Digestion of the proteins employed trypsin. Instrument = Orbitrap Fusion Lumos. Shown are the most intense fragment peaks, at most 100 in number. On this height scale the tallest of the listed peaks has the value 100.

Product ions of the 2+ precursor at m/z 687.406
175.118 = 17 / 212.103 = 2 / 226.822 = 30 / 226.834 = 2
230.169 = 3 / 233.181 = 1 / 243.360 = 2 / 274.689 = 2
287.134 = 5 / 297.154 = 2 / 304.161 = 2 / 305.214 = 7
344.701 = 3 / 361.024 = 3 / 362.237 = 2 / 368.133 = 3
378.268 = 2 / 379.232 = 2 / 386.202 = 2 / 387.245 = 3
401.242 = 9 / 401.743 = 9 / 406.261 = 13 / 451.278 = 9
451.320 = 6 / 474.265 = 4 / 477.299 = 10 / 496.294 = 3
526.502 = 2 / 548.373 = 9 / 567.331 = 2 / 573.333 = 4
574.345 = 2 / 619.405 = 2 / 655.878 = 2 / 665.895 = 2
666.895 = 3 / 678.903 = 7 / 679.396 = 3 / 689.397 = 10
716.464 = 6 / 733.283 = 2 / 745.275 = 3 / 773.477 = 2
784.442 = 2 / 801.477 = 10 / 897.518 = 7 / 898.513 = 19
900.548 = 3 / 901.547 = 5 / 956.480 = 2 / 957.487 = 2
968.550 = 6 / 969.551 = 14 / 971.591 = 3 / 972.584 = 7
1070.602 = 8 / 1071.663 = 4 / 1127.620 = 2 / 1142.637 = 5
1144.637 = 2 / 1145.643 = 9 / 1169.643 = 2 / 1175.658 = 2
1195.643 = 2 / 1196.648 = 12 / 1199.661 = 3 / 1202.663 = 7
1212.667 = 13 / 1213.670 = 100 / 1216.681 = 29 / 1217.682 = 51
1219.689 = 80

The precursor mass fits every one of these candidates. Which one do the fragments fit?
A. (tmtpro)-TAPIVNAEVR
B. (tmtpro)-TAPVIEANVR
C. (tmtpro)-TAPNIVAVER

Answer: C
Series b and y, matched ions: 9 for A, 6 for B and 12 for C.

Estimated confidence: confident, 99%
Ions assigned: y1 (175.118), b1 (406.261), b2 (477.299), b5 (801.477), y8 (897.518), intact tag (305.214), y9 (968.550), y2-NH3 (287.134), y4 (474.265), y5 (573.333), b7 (971.591), b6 (900.548), a5 (773.477), b3 (574.345), a1 (378.268), y3-NH3 (386.202), y2 (304.161), b5-NH3 (784.442)